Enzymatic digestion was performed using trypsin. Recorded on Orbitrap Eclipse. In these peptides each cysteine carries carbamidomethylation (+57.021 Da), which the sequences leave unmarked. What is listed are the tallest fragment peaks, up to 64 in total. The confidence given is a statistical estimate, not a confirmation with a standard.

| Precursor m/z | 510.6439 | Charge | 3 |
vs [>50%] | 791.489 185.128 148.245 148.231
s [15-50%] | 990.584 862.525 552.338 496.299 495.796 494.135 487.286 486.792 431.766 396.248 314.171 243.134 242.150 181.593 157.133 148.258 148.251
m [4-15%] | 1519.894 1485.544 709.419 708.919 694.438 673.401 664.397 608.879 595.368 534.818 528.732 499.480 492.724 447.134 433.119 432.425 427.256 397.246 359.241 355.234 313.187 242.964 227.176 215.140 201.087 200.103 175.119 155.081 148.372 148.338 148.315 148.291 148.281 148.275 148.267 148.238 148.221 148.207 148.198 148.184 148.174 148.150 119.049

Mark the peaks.
m/z 791.49: y7+
m/z 185.13: b2+
m/z 314.17: b3+
m/z 396.25: y7++
m/z 431.77: y8++
m/z 157.13: a2+
m/z 862.53: y8+
m/z 496.30: y4+
m/z 487.29: y9-NH3++
m/z 495.80: y9++
m/z 552.34: y10++
m/z 990.58: y9+
m/z 243.13: internal EL
m/z 242.15: internal LQ
m/z 673.40: y12++
m/z 427.26: b4+
m/z 355.23: internal LLQ
m/z 608.88: y11++
m/z 313.19: internal LQA
m/z 709.42: y13++ isotope
m/z 359.24: y3+
m/z 595.37: y5+
m/z 227.18: internal LL
m/z 664.40: y12-H2O++
m/z 215.14: internal EL-CO
m/z 201.09: internal AE
m/z 708.92: y13++
m/z 175.12: y1+
m/z 200.10: internal QA
m/z 694.44: y6+

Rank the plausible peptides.
LAELLQAPVVHALR
Match confidence: 99%
Alternative assignments: -